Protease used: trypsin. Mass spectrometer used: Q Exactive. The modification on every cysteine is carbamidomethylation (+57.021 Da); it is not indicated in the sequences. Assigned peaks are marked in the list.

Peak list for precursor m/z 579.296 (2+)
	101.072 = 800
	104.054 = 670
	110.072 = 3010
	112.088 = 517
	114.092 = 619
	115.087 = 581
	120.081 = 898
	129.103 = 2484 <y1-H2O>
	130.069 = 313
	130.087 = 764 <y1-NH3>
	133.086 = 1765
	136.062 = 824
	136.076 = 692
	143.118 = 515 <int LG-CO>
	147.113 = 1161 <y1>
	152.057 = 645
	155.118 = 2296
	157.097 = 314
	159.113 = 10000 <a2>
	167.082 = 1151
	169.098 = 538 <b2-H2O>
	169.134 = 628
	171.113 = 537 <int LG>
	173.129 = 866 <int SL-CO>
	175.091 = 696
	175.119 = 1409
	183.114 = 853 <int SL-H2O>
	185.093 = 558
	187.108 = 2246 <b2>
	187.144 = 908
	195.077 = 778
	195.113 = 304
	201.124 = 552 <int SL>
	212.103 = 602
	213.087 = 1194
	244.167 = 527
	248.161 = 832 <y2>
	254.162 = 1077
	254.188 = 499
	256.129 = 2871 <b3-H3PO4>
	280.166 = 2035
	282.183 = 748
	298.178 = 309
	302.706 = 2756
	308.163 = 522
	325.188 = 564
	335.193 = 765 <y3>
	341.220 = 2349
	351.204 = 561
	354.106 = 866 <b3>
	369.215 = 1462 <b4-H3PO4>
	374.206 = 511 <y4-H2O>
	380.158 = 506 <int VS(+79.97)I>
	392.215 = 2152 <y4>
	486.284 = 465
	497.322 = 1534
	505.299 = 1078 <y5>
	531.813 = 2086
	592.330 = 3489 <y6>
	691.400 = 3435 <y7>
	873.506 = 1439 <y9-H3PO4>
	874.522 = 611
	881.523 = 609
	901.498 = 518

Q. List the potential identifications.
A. SVS(+79.97)IVSLGSTK
Probability correct: 98%
Alternative assignments: none found

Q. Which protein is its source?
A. Intracellular protein transporter (NCU06774, Q1K8Z5), residues 185 to 195.

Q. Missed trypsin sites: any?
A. Zero missed sites.

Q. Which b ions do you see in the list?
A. b2 and b3.